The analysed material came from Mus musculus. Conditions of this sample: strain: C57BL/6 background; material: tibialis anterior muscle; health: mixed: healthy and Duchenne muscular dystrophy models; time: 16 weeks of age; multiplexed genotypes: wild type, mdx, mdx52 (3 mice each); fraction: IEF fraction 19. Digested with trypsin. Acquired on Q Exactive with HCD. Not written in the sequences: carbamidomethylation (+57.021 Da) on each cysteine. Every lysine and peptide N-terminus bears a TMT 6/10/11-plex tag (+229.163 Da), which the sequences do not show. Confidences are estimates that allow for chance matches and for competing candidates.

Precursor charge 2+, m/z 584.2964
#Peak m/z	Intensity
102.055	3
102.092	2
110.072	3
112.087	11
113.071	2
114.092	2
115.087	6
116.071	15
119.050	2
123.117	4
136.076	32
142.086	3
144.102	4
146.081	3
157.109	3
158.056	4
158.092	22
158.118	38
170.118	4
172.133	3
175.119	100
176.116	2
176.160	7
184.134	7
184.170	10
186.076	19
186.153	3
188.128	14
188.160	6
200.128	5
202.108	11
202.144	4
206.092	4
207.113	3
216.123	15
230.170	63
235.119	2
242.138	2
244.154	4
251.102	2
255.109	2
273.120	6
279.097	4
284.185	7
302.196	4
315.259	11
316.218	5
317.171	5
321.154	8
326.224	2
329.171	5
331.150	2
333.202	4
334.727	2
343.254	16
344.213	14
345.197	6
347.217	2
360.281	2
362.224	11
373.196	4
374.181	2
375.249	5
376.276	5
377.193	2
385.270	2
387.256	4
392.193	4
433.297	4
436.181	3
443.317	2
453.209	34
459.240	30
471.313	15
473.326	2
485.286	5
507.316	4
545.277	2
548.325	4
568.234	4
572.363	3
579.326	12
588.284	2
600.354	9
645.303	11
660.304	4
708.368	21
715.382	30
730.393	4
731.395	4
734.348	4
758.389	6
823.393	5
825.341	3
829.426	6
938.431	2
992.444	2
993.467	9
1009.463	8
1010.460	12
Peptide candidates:
1. LQEDYDR (90%)
Mass error: +1.0 ppm
Cleavages seen: 5 of 6
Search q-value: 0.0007
Precursor neutral mass: 1166.578 Da
Residues the ladder does not order: Y5-D6
Peak labels:
m/z 175.119: y1+
m/z 230.170: cleaved tag
m/z 453.209: y3+
m/z 136.076: immonium Y
m/z 715.382: b4+
m/z 158.092: y1-NH3+
m/z 343.254: b1+
m/z 471.313: b2+
m/z 315.259: a1+
m/z 112.087: immonium R-NH3
m/z 993.467: b6+
m/z 600.354: b3+
m/z 273.120: y2-NH3+
m/z 568.234: y4+
m/z 157.109: y1-H2O+
m/z 102.055: immonium E
m/z 436.181: y3-NH3+
m/z 572.363: a3+
m/z 825.341: y6+
m/z 443.317: a2+